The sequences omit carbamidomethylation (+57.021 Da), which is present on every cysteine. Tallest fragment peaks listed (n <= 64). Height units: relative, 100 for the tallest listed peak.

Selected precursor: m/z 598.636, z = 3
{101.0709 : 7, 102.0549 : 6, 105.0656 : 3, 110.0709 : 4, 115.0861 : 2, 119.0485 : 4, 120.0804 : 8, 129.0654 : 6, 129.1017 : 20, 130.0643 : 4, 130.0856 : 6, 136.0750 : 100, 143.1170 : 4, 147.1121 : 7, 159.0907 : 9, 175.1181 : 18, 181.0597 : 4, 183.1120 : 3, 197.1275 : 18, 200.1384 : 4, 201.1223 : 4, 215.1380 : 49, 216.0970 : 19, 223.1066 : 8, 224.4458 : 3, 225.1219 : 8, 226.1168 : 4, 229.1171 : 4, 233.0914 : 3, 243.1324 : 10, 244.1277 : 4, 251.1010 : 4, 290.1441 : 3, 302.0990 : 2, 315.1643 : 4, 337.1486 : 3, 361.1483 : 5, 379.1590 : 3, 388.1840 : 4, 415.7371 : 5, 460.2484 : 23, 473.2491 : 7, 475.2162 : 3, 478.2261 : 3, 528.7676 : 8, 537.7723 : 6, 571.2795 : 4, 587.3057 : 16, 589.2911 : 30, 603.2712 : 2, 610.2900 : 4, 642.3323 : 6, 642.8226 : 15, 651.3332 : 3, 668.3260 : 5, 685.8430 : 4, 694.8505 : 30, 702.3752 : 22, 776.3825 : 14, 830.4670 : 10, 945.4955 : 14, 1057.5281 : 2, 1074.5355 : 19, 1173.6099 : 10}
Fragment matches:
175.1181: y1 +R
290.1441: y2 +D
460.2484: y4 +GI
589.2911: y5 +E
702.3752: y6 +I
830.4670: y7 +K
415.7371: y7^2+
945.4955: y8 +D
473.2491: y8^2+
1074.5355: y9 +E
537.7723: y9^2+
1173.6099: y10 +V
587.3057: y10^2+
651.3332: y11^2+ +Q
694.8505: y12^2+ +S
776.3825: y13^2+ +Y
243.1324: b2 +EL
571.2795: y5-H2O
528.7676: y9-H2O^2+
642.3323: y11-H2O^2+
642.8226: y11-NH3^2+
685.8430: y12-H2O^2+
225.1219: b2-H2O
388.1840: b3-H2O
475.2162: b4-H2O
603.2712: b5-H2O
102.0549: a1
215.1380: a2
201.1223: internal VE-CO
216.0970: internal SQ
223.1066: internal YS-CO
229.1171: internal VE
233.0914: internal YS-H2O
244.1277: internal DK
251.1010: internal YS
315.1643: internal SQV
361.1483: internal YSQ-H2O
379.1590: internal YSQ
478.2261: internal YSQV
101.0709: immonium Q
136.0750: immonium Y
Interpretation: ELYSQVEDKIEGIDR
Chance of being right: 99%
Modified residues: none | Chemical formula: C77H124N20O29 | Theoretical neutral mass: 1792.8843 Da | Bonds covered: 12 of 14 | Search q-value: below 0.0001 | Residues the ladder does not order: E1-L2, G12-I13

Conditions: Experimental condition: organism: Arabidopsis thaliana; strain: Col-0; material: purified chloroplasts from rosette leaves; time: about 9 weeks after sowing; medium: potting mix, short day (10 h light); extract: PreOmics iST lysis, S-trap tryptic digest. The sample was digested using trypsin. Precursors were fragmented using HCD; instrument: Q Exactive HF.